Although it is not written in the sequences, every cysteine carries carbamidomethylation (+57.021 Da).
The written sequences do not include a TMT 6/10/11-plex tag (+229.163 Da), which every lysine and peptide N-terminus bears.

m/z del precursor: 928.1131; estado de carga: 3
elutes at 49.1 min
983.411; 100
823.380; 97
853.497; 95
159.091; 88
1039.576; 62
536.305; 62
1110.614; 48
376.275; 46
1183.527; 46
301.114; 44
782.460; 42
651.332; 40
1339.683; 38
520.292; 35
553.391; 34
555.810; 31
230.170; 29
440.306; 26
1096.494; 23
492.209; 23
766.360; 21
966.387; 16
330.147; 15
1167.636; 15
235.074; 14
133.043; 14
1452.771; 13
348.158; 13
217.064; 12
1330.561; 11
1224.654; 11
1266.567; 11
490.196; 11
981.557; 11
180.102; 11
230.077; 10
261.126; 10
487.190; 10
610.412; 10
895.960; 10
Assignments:
mz,ion
376.275,y1 +K
536.305,y2 +C
651.332,y3 +D
766.360,y4 +D
823.380,y5 +G
983.411,y6 +C
492.209,y6++
1096.494,y7 +L
1183.527,y8 +S
1330.561,y9 +M[Oxidation]
440.306,b2 +PI
553.391,b3 +I
610.412,b4 +G
782.460,b6 +GD
853.497,b7 +A
1039.576,b8 +W
1110.614,b9 +A
1167.636,b10 +G
1224.654,b11 +G
1339.683,b12 +D
1452.771,b13 +L
966.387,y6-NH3
1266.567,y9-CH4SO
217.064,int. M[Oxidation]S-H2O
230.077,int. GGD
235.074,int. M[Oxidation]S
261.126,int. LM[Oxidation]
301.114,int. GGDA
330.147,int. LM[Oxidation]S-H2O
348.158,int. LM[Oxidation]S
133.043,immonium C(cam)
159.091,immonium W
230.170,whole tag
Best candidate: PIIGGDAWAGGDLM[Oxidation]SLCGDDCK
Est. probability: 99%
Mass error: -0.1 ppm; Intensity explained: 91%; Bond coverage: 19 of 21; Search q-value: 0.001; Protein: ABC transporter substrate-binding protein (DQK91_13695, A0A6P1ZF97); Protein positions: 249-270; Order not shown by the fragments: P1-I2, G5-D6

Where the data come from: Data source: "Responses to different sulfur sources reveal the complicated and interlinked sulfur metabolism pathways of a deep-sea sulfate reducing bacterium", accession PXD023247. The sample was obtained from Oceanidesulfovibrio marinus. Sample details: run type: fraction series; strain: CS1; material: cells. Protease: trypsin. Fragmentation by HCD; spectra measured on Q Exactive Plus.